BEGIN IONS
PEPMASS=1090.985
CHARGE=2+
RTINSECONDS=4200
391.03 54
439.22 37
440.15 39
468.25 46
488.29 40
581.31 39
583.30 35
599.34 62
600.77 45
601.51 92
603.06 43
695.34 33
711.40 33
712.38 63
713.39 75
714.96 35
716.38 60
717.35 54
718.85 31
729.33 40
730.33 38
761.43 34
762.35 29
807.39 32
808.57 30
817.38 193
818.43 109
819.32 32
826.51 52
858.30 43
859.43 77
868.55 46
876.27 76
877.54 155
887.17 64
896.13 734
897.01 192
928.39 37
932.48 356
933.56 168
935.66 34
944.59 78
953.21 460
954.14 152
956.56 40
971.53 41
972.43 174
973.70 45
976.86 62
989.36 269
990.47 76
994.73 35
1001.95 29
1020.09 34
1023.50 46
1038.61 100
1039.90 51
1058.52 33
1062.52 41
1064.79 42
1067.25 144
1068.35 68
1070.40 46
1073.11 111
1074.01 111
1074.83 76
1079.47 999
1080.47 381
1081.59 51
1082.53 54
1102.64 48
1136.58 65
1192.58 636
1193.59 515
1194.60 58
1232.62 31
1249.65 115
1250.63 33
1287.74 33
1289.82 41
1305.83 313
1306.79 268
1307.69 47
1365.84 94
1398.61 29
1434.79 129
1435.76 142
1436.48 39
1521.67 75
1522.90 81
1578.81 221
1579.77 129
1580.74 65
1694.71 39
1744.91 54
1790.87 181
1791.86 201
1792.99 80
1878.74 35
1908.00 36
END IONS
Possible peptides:
1. FENPDGSEIIFDTDYYGAK: 99%
Intensity explained: 68%; Source protein: Right handed beta helix region (SAMN02745229_04014, A0A1M6G2F1); Position in protein: 626-644; Species: Butyrivibrio fibrisolvens; Order taken from the database: F1-E2, Y15-K19
Annotated peaks: y5 = 601.51 | y6 = 716.38 | y7 = 817.38 | y8 = 932.48 | y9 = 1079.47 | y10 = 1192.58 | y11 = 1305.83 | y12 = 1434.79 | y13²⁺ = 761.43 | y14 = 1578.81 | y16 = 1790.87 | y16²⁺ = 896.13 | y17²⁺ = 953.21 | b4 = 488.29 | b8 = 876.27 | b9 = 989.36 | b10 = 1102.64 | b11 = 1249.65 | b14 = 1580.74 | y5-H2O = 583.30 | y9-NH3 = 1062.52 | y11-H2O = 1287.74 | b7-H2O = 729.33 | b8-H2O = 858.30 | b8-NH3 = 859.43 | b9-H2O = 971.53 | b9-NH3 = 972.43 | b11-NH3 = 1232.62 | y7 M+1 = 818.43 | y8 M+1 = 933.56 | b9 M+1 = 990.47 | y9 M+1 = 1080.47 | y10 M+1 = 1193.59 | b11 M+1 = 1250.63 | y11 M+1 = 1306.79 | y12 M+1 = 1435.76 | y14 M+1 = 1579.77 | y16 M+1 = 1791.86

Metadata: The sample was digested using trypsin. Fragmentation method: CID. Low-resolution MS/MS; allow 0.5 m/z on fragment masses.